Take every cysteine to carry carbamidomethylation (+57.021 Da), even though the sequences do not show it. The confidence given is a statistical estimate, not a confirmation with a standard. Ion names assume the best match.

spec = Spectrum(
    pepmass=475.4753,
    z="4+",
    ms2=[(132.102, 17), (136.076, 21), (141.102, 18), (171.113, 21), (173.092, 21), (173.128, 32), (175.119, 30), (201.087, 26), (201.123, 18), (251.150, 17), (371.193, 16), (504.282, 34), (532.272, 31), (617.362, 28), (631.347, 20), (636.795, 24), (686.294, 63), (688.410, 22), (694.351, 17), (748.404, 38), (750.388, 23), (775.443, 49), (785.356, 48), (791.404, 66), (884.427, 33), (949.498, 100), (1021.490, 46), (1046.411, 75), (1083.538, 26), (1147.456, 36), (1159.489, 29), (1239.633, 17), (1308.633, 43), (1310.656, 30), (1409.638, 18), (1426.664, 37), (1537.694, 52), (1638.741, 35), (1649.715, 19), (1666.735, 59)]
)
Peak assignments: [(132.102, "y1"), (1147.456, "b10"), (1638.741, "b14"), (371.193, "y3-H2O"), (171.113, "a2")]
Candidate: TPAACQHHEDILHQEL
Reliability: toss-up
Precursor neutral mass: 1897.872 Da

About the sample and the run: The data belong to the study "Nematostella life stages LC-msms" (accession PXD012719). Derived from Nematostella vectensis. The digestion used trypsin. The peptides were measured on Q Exactive. Where isotope peaks gave a fragment's charge, it was converted to its singly charged m/z.